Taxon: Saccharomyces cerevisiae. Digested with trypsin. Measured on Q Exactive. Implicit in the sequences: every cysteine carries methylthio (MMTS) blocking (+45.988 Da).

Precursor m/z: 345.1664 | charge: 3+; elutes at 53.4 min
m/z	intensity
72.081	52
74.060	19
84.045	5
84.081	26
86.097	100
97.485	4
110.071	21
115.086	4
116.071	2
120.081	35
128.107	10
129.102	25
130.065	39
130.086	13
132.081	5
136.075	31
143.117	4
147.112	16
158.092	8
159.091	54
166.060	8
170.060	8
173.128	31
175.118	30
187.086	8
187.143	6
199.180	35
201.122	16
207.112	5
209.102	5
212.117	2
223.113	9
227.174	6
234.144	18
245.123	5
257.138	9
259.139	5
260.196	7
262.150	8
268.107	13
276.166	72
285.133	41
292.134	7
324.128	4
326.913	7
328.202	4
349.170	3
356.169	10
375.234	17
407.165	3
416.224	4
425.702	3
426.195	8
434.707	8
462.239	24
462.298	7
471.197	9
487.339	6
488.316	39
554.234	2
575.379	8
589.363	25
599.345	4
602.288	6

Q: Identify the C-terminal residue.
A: R, arginine.

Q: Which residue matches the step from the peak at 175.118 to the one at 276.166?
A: Gap 101.048: threonine (T), residue mass 101.048.

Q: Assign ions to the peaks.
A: 175.12 y1+ | 276.17 y2+ | 285.13 b2+ | 356.17 b3+ | 471.20 b4+ | 158.09 y1-NH3+ | 259.14 y2-NH3+ | 223.11 y3-NH3++ | 434.71 y7-H2O++ | 554.23 b5-H2O+ | 257.14 a2+ | 324.13 internal HAD | 74.06 imm. T | 110.07 imm. H | 120.08 imm. F | 159.09 imm. W

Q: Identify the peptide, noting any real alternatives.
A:
#1 FHADTWTR | 0.99

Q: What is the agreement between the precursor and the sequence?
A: The calculated m/z comes out at 345.1665, for an error of -0.3 ppm.